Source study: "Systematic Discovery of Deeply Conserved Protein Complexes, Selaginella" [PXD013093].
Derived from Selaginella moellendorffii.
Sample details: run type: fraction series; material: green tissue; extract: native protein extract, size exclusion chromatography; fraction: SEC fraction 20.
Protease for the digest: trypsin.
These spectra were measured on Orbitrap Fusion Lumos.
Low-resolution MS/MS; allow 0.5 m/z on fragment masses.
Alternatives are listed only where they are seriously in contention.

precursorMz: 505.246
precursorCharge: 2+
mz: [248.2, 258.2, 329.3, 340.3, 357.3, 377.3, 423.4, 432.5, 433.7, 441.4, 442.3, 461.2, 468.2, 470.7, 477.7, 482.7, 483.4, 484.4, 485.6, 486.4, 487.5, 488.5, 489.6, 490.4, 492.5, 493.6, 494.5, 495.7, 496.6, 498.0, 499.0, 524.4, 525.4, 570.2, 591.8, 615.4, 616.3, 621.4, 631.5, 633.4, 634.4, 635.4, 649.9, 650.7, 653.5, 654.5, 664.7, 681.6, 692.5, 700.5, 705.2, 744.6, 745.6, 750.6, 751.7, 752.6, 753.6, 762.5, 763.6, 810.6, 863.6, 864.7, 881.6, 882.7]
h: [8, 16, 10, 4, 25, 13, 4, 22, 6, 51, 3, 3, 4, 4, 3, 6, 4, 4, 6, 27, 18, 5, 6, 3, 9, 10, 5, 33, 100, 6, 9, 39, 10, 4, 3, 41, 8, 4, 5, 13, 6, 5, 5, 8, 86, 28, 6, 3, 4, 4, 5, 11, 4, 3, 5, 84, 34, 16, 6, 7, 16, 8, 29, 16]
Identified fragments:
ion	m/z
y2 +TK	248.2
y3 +E	377.3
y4 +F	524.4
y5 +E	653.5
y6 +V	752.6
y7 +E	881.6
y7^2+	441.4
b3 +GAE	258.2
b4 +V	357.3
b5 +E	486.4
b6 +F	633.4
b7 +E	762.5
b6-H2O	615.4
b7-H2O	744.6
b8 or y7-H2O	863.6
precursor-H2O^2+	496.6
y4 M+1	525.4
b6-H2O M+1	616.3
b6 M+1	634.4
y5 M+1	654.5
b7-H2O M+1	745.6
y6 M+1	753.6
b7 M+1	763.6
y7 M+1	882.7
Top hit: GAEVEFETK
Conf.: firm
Alternatives: n/a
PTMs: none; Formula: C44H68N10O17; Monoisotopic mass: 1008.4764 Da; Cleavages seen: 6 of 8; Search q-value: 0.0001